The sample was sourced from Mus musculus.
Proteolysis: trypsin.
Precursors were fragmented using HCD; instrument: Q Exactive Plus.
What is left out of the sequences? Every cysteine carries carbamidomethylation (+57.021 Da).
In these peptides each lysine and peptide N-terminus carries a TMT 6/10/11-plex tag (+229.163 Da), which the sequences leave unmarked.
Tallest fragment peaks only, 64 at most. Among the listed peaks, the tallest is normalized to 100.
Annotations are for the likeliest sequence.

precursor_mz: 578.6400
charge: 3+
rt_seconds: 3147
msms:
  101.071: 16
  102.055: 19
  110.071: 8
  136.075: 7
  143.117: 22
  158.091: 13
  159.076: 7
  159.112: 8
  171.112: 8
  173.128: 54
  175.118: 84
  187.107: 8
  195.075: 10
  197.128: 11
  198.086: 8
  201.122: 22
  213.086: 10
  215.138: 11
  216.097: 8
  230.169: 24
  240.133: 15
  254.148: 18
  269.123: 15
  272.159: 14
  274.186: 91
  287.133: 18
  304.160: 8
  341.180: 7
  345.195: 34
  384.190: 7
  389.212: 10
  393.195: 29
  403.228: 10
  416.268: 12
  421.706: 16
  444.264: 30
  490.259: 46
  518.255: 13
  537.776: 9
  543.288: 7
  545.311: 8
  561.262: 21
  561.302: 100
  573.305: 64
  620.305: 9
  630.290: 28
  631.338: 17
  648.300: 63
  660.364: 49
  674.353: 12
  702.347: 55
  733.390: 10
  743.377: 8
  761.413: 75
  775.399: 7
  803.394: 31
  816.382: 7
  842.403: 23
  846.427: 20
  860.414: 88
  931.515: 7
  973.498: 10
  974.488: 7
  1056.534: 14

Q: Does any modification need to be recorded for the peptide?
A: None.

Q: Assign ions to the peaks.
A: 102.055 = E immonium; 143.117 = int GI-CO; 158.091 = y1-NH3; 159.076 = int TG; 159.112 = int SV-CO; 171.112 = int GI; 173.128 = int TV-CO; 175.118 = y1; 187.107 = int SV; 197.128 = int IT-H2O; 201.122 = int TV; 215.138 = int IT; 230.169 = intact tag; 254.148 = int TGI-H2O; 272.159 = int TGI; 287.133 = y2-NH3; 304.160 = y2; 345.195 = b1; 403.228 = y3; 416.268 = a2; 444.264 = b2; 490.259 = y4; 543.288 = y5-H2O; 545.311 = a3; 561.302 = y5; 573.305 = b3; 660.364 = y6; 674.353 = a4; 702.347 = b4; 761.413 = y7; 775.399 = a5; 803.394 = b5; 842.403 = b6-H2O; 860.414 = b6; 931.515 = y9; 973.498 = b7; 1056.534 = b8-H2O

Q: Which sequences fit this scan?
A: DVEETGITVASVER, probability 99%